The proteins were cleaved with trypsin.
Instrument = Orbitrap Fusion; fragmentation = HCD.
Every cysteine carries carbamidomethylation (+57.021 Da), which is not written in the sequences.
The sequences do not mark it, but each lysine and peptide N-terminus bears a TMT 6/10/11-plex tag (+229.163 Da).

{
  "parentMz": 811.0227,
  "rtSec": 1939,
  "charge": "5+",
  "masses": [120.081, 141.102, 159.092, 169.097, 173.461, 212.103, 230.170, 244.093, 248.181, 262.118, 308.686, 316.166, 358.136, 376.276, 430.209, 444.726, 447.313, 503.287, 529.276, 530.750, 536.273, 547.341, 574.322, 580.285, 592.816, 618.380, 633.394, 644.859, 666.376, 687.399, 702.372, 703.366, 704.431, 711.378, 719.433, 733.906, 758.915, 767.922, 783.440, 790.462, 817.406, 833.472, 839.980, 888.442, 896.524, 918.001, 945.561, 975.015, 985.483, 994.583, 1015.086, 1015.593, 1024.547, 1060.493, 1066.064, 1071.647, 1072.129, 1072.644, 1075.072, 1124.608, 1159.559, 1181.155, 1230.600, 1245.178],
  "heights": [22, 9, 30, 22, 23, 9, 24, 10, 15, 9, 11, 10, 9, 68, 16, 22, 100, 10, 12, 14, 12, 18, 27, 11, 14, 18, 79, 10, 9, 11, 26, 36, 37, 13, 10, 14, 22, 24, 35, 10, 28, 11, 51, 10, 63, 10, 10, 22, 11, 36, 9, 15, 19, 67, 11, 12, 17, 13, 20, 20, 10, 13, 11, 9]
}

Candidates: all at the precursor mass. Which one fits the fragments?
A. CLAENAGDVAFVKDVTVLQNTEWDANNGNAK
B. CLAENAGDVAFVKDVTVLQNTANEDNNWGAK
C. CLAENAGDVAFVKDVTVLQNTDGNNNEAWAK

C - CLAENAGDVAFVKDVTVLQNTDGNNNEAWAK. Matched fragment ions of the b and y series: 17 for A, 16 for B and 19 for C.

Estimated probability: 99%
Assignments: F immonium = 120.081, W immonium = 159.092, cleaved tag = 230.170, EN internal = 244.093, y3-NH3++ = 308.686, NNE internal = 358.136, y1 = 376.276, y2 = 447.313, b2 = 503.287, b3 = 574.322, y3 = 633.394, y4-NH3 = 687.399, b4 = 703.366, y4 = 704.431, FVKD internal = 719.433, b5 = 817.406, y5 = 833.472, b6 = 888.442, b14++ = 975.015, b15++ = 1024.547, b8 = 1060.493, b16-H2O++ = 1066.064, b16++ = 1075.072, b17++ = 1124.608, b9 = 1159.559, b18++ = 1181.155, b10 = 1230.600, b19++ = 1245.178